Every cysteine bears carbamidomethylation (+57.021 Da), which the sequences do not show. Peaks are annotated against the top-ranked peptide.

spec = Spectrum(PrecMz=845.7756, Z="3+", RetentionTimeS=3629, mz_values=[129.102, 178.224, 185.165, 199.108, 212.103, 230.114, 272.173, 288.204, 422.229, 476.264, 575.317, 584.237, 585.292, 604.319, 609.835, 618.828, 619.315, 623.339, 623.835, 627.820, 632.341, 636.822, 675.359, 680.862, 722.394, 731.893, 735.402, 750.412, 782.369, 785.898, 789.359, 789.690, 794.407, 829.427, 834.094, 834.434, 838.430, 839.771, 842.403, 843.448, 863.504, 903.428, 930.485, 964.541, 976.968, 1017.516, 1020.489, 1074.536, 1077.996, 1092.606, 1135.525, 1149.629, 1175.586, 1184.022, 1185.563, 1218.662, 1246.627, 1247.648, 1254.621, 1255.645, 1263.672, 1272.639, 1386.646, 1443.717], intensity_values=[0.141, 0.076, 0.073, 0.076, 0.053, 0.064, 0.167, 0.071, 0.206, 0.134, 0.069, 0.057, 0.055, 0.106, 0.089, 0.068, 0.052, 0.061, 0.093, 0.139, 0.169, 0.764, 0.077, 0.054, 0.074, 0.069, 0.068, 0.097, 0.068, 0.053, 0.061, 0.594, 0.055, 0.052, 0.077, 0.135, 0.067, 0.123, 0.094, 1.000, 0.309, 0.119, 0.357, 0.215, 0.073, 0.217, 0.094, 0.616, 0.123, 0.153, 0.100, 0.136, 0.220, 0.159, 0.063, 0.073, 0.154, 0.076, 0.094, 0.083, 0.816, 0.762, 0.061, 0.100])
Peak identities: y2 at 272.173, y4 at 476.264, y5 at 604.319, y6 at 675.359, y8 at 843.448, y8^2 at 422.229, y9 at 930.485, y10 at 1017.516, y11 at 1074.536, y12 at 1175.586, y13 at 1272.639, y13^2 at 636.822, y15 at 1443.717, b8 at 750.412, b9 at 863.504, b10 at 964.541, b11 at 1092.606, b12 at 1149.629, b12^2 at 575.317, b13 at 1263.672, b13^2 at 632.341, b14^2 at 680.862, y13-18 at 1254.621, y13-18^2 at 627.820, b7-18 at 619.315, b13-18^2 at 623.339, b13-17^2 at 623.835, b15-18^2 at 722.394, b17-18^2 at 794.407, b18-17^2 at 838.430, precursor-18^3 at 839.771, int(PT) at 199.108, int(NP) at 212.103, int(TQ) at 230.114
Sequences that fit:
1. KPGPAGELLTQGNPTGSSPAAQGFPR - confident, 99%
Modified residues: none
Chemical formula: C110H175N33O36
Theoretical neutral mass: 2534.2877 Da
Precursor error: +6.8 ppm
Bonds covered: 15 of 25
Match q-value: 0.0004
Species: Mus musculus
Observed mass: 2534.305 Da
Residues whose order the peaks leave open: K1-L8, P19-A20, G23-F24, P25-R26

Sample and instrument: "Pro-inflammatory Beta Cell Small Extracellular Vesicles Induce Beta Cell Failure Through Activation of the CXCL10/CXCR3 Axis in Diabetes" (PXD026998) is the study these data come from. Source organism: Mus musculus. Sample conditions: strain: MIN6; material: small extracellular vesicles from beta cells. Digest: trypsin. Mass spectrometer Orbitrap Fusion Lumos, fragmentation HCD.